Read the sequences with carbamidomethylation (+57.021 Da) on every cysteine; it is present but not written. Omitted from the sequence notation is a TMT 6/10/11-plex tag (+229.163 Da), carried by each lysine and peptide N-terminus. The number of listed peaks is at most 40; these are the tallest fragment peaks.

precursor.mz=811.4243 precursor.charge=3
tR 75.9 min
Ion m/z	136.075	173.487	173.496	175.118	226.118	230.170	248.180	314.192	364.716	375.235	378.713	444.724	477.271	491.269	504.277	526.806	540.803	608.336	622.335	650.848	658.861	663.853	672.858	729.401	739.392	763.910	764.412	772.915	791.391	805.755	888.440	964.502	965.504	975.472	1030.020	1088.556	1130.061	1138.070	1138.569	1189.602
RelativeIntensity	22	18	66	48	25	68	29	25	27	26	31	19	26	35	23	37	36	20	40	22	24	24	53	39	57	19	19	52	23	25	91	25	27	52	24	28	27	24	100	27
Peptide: GPSREPQVYTLSPSAEELSR (99%)
Formula: C102[13C]4H171N28[15N]O36 | Theoretical neutral mass: 2431.2546 Da | Bond coverage: 12 of 19 | Observed mass: 2431.251 Da
Labelled peaks:
| m/z | ion |
|---|---|
| 136.08 | imm Y |
| 175.12 | y1 |
| 226.12 | int(PQ) |
| 230.17 | whole tag |
| 314.19 | b4++ |
| 375.24 | y3 |
| 378.71 | b5++ |
| 444.72 | y8++ |
| 477.27 | int(VYTL) |
| 491.27 | b7++ |
| 504.28 | y4 |
| 540.80 | b8++ |
| 622.34 | b9++ |
| 663.85 | b10-H2O++ |
| 672.86 | b10++ |
| 729.40 | b11++ |
| 739.39 | b5-NH3 |
| 763.91 | b12-H2O++ |
| 764.41 | b12-H2O++ 13C |
| 772.92 | b12++ |
| 791.39 | y7 |
| 805.76 | prec-NH3+++ |
| 888.44 | y8 |
| 964.50 | b7-NH3 |
| 965.50 | b7-NH3 13C |
| 975.47 | y9 |
| 1088.56 | y10 |
| 1189.60 | y11 |

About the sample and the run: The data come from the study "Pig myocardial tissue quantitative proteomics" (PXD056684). Species: Sus scrofa domesticus. Sample conditions: strain: Large White; material: myocardial tissue. Protease used: trypsin. MS instrument: Orbitrap Fusion | fragmentation: HCD.